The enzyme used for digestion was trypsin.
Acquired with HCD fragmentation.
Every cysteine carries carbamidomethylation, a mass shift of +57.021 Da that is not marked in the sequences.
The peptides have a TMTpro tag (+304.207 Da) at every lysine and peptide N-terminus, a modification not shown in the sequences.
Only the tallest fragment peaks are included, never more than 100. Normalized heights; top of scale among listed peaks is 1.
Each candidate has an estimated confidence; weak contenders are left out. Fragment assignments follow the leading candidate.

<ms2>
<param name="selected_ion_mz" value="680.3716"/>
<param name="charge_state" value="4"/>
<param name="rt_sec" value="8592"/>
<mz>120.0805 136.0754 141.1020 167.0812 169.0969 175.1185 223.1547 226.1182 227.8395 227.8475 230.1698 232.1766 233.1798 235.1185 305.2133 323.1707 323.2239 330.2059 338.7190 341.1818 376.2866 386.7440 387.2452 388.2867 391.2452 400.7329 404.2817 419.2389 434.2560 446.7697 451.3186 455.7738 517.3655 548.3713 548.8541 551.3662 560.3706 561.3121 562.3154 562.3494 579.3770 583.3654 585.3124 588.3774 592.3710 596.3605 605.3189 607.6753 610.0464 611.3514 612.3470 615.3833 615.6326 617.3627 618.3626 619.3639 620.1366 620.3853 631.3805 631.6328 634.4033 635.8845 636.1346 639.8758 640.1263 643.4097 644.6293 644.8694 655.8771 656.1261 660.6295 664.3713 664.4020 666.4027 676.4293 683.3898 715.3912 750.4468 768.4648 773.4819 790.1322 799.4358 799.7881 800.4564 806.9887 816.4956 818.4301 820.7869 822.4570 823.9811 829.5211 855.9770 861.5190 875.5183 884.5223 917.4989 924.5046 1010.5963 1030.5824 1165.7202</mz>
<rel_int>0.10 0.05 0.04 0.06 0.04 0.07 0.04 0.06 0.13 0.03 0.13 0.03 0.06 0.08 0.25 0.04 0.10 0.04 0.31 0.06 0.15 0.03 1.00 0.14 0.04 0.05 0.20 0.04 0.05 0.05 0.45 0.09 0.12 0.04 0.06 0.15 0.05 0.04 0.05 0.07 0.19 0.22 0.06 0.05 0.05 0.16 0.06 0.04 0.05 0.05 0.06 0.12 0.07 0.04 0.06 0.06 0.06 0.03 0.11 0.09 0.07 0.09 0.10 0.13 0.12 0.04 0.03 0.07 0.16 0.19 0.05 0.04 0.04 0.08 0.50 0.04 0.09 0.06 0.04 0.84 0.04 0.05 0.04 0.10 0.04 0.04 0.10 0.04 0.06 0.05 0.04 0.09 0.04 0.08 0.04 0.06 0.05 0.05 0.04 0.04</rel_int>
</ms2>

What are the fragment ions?
- y1 +K, 451.3186
- y2 +Q, 579.3770
- y3 +P, 676.4293
- y3^2, 338.7190
- y4 +P, 773.4819
- y4^2, 387.2452
- y5^2 +H, 455.7738
- y8^2 +PAL, 596.3605
- b1 +V, 404.2817
- b2 +L, 517.3655
- b3 +M(+15.99), 664.4020
- b4^2 +K, 548.8541
- y2-17, 562.3494
- y3-17^2, 330.2059
- b5-98, 1165.7202
- b5-98^2, 583.3654
- b7-98^2, 715.3912
- b9-98^2, 799.4358
- b10-98^2, 855.9770
- b11-98^2, 924.5046
- a1, 376.2866
- precursor-98^4, 655.8771
- precursor-64^4, 664.3713
- int PA-28, 141.1020
- int PA, 169.0969
- int PQ, 226.1182
- int HP, 235.1185
- int PPQ, 323.1707
- int PALH, 419.2389
- whole tag, 305.2133
- precursor-98^4 13C, 656.1261

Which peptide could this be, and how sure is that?
1. VLM(+15.99)KS(+79.97)PS(+79.97)PALHPPQK (confidence 0.99)

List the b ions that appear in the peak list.
b1, b2, b3 and b4.

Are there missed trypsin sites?
Number missed: 1, directly after K4.